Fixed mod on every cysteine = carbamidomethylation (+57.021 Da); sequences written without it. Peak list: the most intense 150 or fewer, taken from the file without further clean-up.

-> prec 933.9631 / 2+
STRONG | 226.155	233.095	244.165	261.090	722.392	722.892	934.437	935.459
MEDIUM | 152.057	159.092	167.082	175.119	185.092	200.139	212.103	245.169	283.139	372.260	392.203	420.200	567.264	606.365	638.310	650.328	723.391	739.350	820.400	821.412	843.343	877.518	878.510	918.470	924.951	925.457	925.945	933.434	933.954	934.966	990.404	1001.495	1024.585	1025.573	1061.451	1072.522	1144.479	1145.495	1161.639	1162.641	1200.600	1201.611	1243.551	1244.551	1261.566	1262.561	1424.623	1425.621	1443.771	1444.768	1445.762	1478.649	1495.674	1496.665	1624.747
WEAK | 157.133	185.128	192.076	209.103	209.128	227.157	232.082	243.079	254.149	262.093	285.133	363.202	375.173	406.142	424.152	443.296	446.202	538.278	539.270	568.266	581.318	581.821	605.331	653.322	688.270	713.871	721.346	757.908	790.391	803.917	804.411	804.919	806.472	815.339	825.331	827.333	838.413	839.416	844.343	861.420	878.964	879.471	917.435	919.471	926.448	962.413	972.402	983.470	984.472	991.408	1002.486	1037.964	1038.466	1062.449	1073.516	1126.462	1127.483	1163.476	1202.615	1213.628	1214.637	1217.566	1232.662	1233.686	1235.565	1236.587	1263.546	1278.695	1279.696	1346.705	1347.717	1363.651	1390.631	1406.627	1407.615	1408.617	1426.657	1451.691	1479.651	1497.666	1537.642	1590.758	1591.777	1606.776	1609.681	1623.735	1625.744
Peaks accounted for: 244.17 = y2 +PK; 372.26 = y3 +K; 443.30 = y4 +A; 606.37 = y5 +Y; 806.47 = y7 +TV; 877.52 = y8 +A; 1024.59 = y9 +F; 1161.64 = y10 +H; 581.32 = y10 2+; 1232.66 = y11 +A; 1346.71 = y12 +N; 1443.77 = y13 +P; 722.39 = y13 2+; 803.92 = y14 2+ +Y; 261.09 = b2 +EM; 424.15 = b3 +Y; 843.34 = b7; 990.40 = b8 +F; 1061.45 = b9 +A; 1261.57 = b11 +TV; 1424.62 = b12 +Y; 1495.67 = b13 +A; 1623.74 = b14 +K; 226.16 = y2-H2O; 713.87 = y13-NH3 2+; 243.08 = b2-H2O; 406.14 = b3-H2O; 688.27 = b6-H2O; 825.33 = b7-H2O; 972.40 = b8-H2O; 1144.48 = b10-H2O; 1243.55 = b11-H2O; 1244.55 = b11-NH3; 1406.63 = b12-H2O; 1478.65 = b13-NH3; 233.10 = a2; 962.41 = a8; 924.95 = parent-H2O 2+; 925.46 = parent-NH3 2+; 200.14 = internal AK; 209.10 = internal AH; 212.10 = internal PN; 283.14 = internal PNA; 285.13 = internal HF; 363.20 = internal YAK; 420.20 = internal PNAH; 446.20 = internal YPNA; 567.26 = internal PNAHF; 227.16 = y2-H2O 13C; 245.17 = y2 13C; 262.09 = b2 13C; 568.27 = internal PNAHF 13C; 722.89 = y13 2+ 13C; 723.39 = y13 2+ 13C2; 844.34 = b7 13C; 991.41 = b8 13C; 1062.45 = b9 13C; 1162.64 = y10 13C; 1262.56 = b11 13C; 1347.72 = y12 13C; 1425.62 = b12 13C; 1444.77 = y13 13C; 1445.76 = y13 13C2; 1479.65 = b13-NH3 13C; 1496.67 = b13 13C; 1497.67 = b13 13C2; 1624.75 = b14 13C; 1625.74 = b14 13C2
Best hit: EMYPNAHFATVYAKPK
ID confidence: 99%
Alternatives: none found
Monoisotopic mass: 1865.9134 Da
Precursor error: -1.0 ppm
Bond coverage: 12 of 15
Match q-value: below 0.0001
Protein's organism: Ruegeria pomeroyi
Order not fixed by the main ion series: E1-M2, T10-V11, P15-K16

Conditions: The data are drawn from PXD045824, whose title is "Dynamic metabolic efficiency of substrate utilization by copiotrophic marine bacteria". The study covers Alteromonas macleodii and Ruegeria pomeroyi DSS-3. Recorded for this sample: strain: DSS-3; material: cells; medium: glucose + acetate. Digestion: trypsin. Source instrument: Orbitrap Fusion.